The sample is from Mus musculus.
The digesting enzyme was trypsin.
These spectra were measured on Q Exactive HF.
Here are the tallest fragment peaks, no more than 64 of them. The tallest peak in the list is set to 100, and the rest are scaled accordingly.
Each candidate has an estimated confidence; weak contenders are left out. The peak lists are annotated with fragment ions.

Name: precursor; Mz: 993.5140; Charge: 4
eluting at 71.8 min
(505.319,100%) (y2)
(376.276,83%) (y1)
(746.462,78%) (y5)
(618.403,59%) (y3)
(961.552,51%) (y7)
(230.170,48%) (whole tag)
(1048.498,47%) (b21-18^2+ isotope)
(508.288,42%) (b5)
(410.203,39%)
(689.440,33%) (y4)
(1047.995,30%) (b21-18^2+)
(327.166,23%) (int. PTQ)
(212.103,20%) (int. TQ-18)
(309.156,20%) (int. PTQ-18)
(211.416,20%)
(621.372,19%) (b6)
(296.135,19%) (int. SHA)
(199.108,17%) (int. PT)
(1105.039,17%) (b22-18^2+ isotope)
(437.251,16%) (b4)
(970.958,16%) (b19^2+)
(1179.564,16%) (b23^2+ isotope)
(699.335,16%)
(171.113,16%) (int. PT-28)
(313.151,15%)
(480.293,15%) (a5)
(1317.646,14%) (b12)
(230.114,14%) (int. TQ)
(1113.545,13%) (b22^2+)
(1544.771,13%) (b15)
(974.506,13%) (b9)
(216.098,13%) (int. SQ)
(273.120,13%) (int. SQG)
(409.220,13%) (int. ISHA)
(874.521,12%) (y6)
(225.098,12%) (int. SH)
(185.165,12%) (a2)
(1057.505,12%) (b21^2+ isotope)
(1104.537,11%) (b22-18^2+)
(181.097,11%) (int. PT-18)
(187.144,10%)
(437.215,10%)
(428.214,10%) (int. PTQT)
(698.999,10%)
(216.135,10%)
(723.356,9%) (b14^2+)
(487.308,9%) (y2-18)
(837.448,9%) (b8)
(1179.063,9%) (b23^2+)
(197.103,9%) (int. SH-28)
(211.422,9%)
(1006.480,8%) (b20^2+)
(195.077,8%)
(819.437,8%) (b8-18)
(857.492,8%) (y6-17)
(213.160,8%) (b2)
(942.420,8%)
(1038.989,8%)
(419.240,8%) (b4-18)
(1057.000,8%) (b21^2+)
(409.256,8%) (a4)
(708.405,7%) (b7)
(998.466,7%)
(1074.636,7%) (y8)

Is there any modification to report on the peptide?
Affirmative: a TMT 6/10/11-plex tag on K36.

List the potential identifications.
VISHAISEHVEDAGVHSGDATLMLPTQTISQGAIEK(+229.16) [0.99]

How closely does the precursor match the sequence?
Since the calculated m/z is 993.5150, the error works out to -1.0 ppm.

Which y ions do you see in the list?
y1, y2, y3, y4, y5, y6, y7 and y8.

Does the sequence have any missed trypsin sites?
None were missed.

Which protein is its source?
Carbamoyl-phosphate synthase [ammonia], mitochondrial (Cps1, Q8C196), residues 1187 to 1222.